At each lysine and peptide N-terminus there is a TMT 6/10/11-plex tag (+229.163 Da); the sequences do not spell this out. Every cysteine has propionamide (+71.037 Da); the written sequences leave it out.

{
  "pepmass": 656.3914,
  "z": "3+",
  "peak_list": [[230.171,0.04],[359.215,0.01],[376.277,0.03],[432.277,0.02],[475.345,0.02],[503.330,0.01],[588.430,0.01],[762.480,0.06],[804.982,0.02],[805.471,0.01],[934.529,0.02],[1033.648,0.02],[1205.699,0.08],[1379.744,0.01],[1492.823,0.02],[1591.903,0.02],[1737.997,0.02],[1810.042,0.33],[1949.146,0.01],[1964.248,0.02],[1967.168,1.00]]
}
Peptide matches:
1) EFKGLGDCLVK	very high, 99%
Elemental formula: C81[13C]12H154N17[15N]3O23S
Share of listed intensity explained: 77%
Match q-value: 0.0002
Protein: ADP/ATP translocase 2 (Slc25a5, P51881)
Residues whose order the peaks leave open: F2-K3, G4-L5, G6-D7
Interpreted peaks: 230.17 intact tag | 359.22 b1 | 376.28 y1 | 432.28 b3 2+ | 475.35 y2 | 588.43 y3 | 762.48 y4 | 804.98 y10 2+ | 934.53 y6 | 1033.65 b5 | 1205.70 b7 | 1379.74 b8 | 1492.82 b9 | 1591.90 b10 | 1967.17 p

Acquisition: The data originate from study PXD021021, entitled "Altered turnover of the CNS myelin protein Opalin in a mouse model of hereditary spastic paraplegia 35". Sample organism: Mus musculus. Experimental condition: material: brain myelin; mixed conditions: wild type and FA2H knockout at 6, 13 and 17 months. The proteins underwent trypsin digestion. Spectra from LTQ Orbitrap Velos. The software merged each recognised isotope cluster into one peak at charge 1.